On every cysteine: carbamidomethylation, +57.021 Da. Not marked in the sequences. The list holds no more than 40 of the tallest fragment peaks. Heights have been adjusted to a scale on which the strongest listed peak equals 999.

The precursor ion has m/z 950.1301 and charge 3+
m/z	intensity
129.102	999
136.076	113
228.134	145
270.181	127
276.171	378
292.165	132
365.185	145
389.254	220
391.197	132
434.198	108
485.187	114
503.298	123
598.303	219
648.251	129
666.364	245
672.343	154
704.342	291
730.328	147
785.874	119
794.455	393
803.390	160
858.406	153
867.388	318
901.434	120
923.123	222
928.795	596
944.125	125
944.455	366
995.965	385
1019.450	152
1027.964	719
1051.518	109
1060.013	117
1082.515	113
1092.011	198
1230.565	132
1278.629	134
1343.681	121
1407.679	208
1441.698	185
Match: FKLNYKPEEEYPDLSKHNNHM[+15.9949]AK
Confidence: 0.99
Theoretical neutral mass: 2847.3650 Da; Precursor error: +1.2 ppm; Bonds covered: 12 of 22; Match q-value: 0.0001; Taxon: Homo sapiens
Ion assignments:
- 129.102: y_1-18
- 136.076: immonium Y
- 228.134: internal-LN
- 276.171: b_2
- 292.165: internal-YK
- 365.185: y_3
- 389.254: b_3
- 391.197: internal-LNY
- 434.198: y_7^2
- 485.187: internal-PEEE
- 503.298: b_4
- 598.303: y_10^2
- 648.251: internal-PEEEY
- 666.364: b_5
- 672.343: y_12-64^2
- 704.342: y_12^2
- 730.328: y_6
- 785.874: y_13^2
- 794.455: b_6
- 803.390: y_7-64
- 858.406: y_21^3
- 867.388: y_7
- 928.795: parent-64^3
- 944.125: parent-18^3
- 944.455: parent-17^3
- 995.965: y_17-64^2
- 1019.450: y_17-17^2
- 1027.964: y_17^2
- 1051.518: b_17-17^2
- 1060.013: y_18-64^2
- 1082.515: y_9
- 1092.011: y_18^2
- 1230.565: y_20^2
- 1278.629: b_10
- 1343.681: y_12-64
- 1407.679: y_12
- 1441.698: b_11

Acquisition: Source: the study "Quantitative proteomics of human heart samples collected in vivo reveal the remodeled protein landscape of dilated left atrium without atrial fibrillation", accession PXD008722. Material from Homo sapiens was analysed. Digest: trypsin. Mass spectrometer: Q Exactive. Fragmentation method: HCD.